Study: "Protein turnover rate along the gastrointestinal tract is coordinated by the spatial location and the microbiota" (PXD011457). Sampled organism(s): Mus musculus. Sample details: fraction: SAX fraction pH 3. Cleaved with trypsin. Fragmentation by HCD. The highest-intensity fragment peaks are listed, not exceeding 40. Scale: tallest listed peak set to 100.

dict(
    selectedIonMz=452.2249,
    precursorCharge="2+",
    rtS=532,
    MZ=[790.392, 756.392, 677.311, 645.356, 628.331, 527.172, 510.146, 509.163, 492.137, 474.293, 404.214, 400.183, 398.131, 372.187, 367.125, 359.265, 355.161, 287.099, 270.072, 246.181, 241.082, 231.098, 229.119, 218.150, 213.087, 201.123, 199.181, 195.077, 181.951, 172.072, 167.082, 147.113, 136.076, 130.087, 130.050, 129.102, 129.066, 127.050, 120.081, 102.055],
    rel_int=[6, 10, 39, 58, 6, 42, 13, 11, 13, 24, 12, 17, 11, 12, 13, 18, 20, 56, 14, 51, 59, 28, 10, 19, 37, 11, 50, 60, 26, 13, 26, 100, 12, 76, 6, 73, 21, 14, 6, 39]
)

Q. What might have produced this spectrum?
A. EEGNDLVK (confident, 99%)

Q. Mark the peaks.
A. 102.055 [a1], 129.102 [y1-H2O], 130.087 [y1-NH3], 147.113 [y1], 172.072 [int(GN)], 201.123 [int(DL-CO)], 229.119 [int(DL)], 231.098 [a2], 241.082 [b2-H2O], 246.181 [y2], 287.099 [int(GND)], 359.265 [y3], 400.183 [int(GNDL)], 474.293 [y4], 527.172 [b5-H2O], 628.331 [y6-NH3], 645.356 [y6], 756.392 [y7-H2O]

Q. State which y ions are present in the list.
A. y1, y2, y3, y4 and y6.

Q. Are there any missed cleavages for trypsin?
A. The peptide contains none.